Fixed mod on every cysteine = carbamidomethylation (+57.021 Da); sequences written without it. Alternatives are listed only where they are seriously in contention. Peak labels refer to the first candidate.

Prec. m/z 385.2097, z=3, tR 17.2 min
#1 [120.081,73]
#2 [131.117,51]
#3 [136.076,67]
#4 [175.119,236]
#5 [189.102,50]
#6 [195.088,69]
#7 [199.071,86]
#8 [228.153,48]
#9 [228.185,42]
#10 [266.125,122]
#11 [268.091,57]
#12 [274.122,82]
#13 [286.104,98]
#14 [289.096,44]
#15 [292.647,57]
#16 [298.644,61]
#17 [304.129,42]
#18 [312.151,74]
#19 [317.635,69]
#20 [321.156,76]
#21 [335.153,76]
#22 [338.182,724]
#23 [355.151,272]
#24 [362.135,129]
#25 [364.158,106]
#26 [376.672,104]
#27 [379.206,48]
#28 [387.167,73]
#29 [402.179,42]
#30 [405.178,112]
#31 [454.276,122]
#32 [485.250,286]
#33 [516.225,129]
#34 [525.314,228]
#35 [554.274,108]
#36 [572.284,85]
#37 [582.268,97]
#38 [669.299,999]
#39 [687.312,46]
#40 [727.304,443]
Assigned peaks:
274.122 b2+
379.206 precursor-H2O+++
402.179 b3+
454.276 y4+
516.225 b4+
525.314 y5+
Match: LCQNIAGHLK (90%)
Mods: only the fixed ones
Cleavages seen: 5 of 9
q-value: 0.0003
Stretches of unproven order: L1-C2, G7-K10

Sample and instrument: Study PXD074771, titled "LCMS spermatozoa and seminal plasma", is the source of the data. Source species: Equus caballus. Sample details: material: seminal plasma. Proteins were subjected to digestion with trypsin. MS instrument: Q Exactive HF | fragmentation: HCD.